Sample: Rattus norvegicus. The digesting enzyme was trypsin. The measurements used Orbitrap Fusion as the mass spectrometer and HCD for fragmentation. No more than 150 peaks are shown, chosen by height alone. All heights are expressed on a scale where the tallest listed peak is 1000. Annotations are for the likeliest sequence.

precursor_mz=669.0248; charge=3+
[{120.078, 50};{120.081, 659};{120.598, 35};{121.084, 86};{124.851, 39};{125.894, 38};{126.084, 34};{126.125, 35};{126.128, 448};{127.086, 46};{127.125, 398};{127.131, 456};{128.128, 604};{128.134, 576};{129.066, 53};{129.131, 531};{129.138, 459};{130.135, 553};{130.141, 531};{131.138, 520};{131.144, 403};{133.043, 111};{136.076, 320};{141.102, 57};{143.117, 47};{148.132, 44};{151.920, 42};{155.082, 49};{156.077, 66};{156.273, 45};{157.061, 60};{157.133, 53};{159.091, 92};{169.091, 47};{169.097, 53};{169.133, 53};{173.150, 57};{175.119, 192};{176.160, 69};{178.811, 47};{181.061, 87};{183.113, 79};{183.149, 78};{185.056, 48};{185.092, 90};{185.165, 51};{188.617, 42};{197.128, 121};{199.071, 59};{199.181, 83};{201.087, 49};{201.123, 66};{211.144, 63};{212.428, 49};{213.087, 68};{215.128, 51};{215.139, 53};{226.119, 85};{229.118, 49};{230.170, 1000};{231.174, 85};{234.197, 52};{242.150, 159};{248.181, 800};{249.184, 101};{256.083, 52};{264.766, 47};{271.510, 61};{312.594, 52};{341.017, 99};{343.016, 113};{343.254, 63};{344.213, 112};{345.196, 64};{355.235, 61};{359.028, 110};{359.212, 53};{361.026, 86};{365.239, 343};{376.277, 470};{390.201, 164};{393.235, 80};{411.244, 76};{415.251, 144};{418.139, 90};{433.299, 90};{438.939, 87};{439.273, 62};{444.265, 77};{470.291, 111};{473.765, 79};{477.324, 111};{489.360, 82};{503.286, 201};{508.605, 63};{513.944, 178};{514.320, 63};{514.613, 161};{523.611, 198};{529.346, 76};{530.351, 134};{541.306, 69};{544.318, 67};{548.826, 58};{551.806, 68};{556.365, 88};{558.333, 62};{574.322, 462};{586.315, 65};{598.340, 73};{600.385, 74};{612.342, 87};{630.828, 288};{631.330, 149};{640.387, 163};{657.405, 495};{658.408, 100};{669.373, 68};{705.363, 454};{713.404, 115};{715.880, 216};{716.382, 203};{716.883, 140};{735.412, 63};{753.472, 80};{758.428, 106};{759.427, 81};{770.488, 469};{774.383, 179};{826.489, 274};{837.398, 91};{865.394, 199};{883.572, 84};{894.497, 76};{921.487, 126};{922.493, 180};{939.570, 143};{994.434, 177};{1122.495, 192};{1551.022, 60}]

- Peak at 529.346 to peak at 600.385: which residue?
  Subtraction gives 71.039, which matches the residue mass of alanine (A) (71.037).

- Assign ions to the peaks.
  230.170: cleaved tag
128.128: reporter
128.134: reporter
130.135: reporter
129.131: reporter
130.141: reporter
131.138: reporter
657.405: y6
770.488: y7
574.322: b3
129.138: reporter
127.131: reporter
705.363: b4
126.128: reporter
131.144: reporter
127.125: reporter
503.286: b2
865.394: b5
175.119: y1
1122.495: b7
994.434: b6
390.201: b1
242.150: LGA internal
133.043: imm(C(cam))
658.408: y6 isotope
837.398: a5
418.139: C(cam)EQ internal
231.174: cleaved tag isotope
883.572: y8
529.346: y4
600.385: y5
355.235: QIL internal
126.125: reporter

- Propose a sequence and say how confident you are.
  (tmt)-C(cam)LAMC(cam)EQILGALLQR
P(correct): 99%

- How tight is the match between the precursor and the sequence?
  A theoretical m/z of 669.0247 puts the error at +0.2 ppm.

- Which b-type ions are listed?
  b1, b2, b3, b4, b5, b6 and b7.